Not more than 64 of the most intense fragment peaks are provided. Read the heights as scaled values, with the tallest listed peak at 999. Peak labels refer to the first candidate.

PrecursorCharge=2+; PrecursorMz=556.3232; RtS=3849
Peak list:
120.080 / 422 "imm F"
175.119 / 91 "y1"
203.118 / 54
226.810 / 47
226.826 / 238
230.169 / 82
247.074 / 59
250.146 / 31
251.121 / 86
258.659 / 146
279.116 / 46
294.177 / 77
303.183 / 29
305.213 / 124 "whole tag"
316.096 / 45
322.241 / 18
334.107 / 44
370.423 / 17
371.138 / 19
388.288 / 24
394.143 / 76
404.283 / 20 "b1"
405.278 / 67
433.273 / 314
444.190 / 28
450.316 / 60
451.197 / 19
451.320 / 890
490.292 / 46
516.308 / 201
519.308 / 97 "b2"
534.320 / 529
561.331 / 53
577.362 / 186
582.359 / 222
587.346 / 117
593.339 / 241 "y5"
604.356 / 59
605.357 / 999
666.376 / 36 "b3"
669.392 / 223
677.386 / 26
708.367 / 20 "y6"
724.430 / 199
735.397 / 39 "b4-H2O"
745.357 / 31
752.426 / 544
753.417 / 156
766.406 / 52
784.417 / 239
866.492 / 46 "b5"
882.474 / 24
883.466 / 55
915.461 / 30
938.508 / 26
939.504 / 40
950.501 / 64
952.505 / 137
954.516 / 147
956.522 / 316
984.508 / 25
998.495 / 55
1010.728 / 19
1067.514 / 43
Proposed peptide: (+304.21)-VDFSLAR
How sure: very likely
Modifications: a TMTpro tag on the N-terminus
Calculated mass: 1110.6358 Da
Share of listed intensity explained: 13%
Cleavages seen: 5 of 6
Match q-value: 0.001
Residues whose order the peaks leave open: S4-L5
Further peaks fit a co-eluting peptide: (+304.21)-QTAFMDSMK(+304.21) (3+, m/z 556.30): y1 (451.32), b2 (534.32), y2 (582.36), b3 (605.36), y3 (669.39), b4 (752.43), y4 (784.42), b5 (883.47), y5 (915.46), b6 (998.50)

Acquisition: Enzymatic digestion was performed using trypsin. The peptides were measured on Orbitrap Fusion Lumos.